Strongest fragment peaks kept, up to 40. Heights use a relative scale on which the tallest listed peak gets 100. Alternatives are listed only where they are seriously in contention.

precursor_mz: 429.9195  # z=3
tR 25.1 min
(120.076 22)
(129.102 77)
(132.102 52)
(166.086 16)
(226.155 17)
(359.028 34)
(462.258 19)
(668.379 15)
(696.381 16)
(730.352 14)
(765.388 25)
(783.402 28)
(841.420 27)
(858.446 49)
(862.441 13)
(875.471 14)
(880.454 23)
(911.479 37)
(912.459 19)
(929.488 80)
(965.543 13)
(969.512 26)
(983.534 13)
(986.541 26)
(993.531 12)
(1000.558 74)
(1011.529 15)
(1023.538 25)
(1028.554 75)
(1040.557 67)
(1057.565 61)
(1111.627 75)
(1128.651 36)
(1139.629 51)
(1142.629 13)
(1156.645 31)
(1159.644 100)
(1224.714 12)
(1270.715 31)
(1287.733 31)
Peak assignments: 132.102 [y1] | 1159.644 [y10] | 226.155 [b2] | 858.446 [b7] | 986.541 [b8] | 1156.645 [b10] | 1142.629 [y10-17] | 841.420 [b7-17] | 969.512 [b8-17] | 1040.557 [b9-17] | 1139.629 [b10-17] | 1128.651 [a10] | 1287.733 [p] | 730.352 [int PKENNF]
Putative IDs: {"KPKENNFKAVL": "99%"}
Modified residues: none; Formula: C59H98N16O16; Calculated monoisotopic mass: 1286.7347 Da; Cleavages seen: 5 of 10; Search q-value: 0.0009; Species: Homo sapiens; Observed mass: 1286.737 Da; Order not shown by the fragments: K3-F7, A9-V10
Further peaks fit a co-eluting peptide: RPHAPHSPIKF (3+), giving 166.086 [y1] | 462.258 [b4] | 783.402 [b7] | 880.454 [b8] | 993.531 [b9]

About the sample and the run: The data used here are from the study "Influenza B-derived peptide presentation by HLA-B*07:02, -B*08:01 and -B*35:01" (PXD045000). The sample was taken from Homo sapiens. Conditions of this sample: strain: C1R.B*07:02; material: B-lymphoblastoid cells; genotype: transfected with HLA-B*07:02; treatment: uninfected; extract: HLA class I peptides immunopurified with W6/32 antibody; fraction: pool 6. Data were acquired on peptides that had not been treated with a protease. Recorded on Q Exactive.